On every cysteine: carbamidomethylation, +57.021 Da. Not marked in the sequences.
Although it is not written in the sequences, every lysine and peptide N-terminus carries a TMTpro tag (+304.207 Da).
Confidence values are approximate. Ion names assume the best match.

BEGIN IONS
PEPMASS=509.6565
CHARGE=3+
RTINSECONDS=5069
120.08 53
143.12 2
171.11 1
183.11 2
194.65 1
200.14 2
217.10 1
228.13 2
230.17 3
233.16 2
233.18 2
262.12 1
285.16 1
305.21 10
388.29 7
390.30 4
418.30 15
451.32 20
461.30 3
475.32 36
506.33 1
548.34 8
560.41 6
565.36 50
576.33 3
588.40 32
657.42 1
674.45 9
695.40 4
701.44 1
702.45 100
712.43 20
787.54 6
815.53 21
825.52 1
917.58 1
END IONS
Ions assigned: {"y1 +K": 451.32, "y2 +N": 565.36, "y3 +F": 712.43, "y4 +L": 825.52, "b1 +I": 418.30, "b2 +G": 475.32, "b3 +L": 588.40, "b4 +N": 702.45, "b5 +L": 815.53, "y2-17": 548.34, "y3-17": 695.40, "a1": 390.30, "a3": 560.41, "a4": 674.45, "a5": 787.54, "int(GL-28)": 143.12, "int(GL)": 171.11, "int(LN-28)": 200.14, "int(LN)": 228.13, "int(FN)": 262.12, "int(GLN)": 285.16, "imm. F": 120.08, "whole tag": 305.21}
Top hit: IGLNLFNK [99%]
Elemental formula: C59[13C]14H121N13[15N]4O17
Precursor mass error: -0.0 ppm
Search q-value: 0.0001

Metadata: This sample is of Rattus norvegicus origin. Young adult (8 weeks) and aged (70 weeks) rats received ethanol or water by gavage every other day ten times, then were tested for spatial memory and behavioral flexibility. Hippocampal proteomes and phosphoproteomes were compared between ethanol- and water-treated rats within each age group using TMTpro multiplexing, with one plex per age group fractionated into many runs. Sample details: material: hippocampus; time: aged (70 weeks old at start); tmt mix: ethanol gavage and water gavage rats; fraction: 3. The enzyme used for digestion was trypsin. The data come from Q Exactive HF.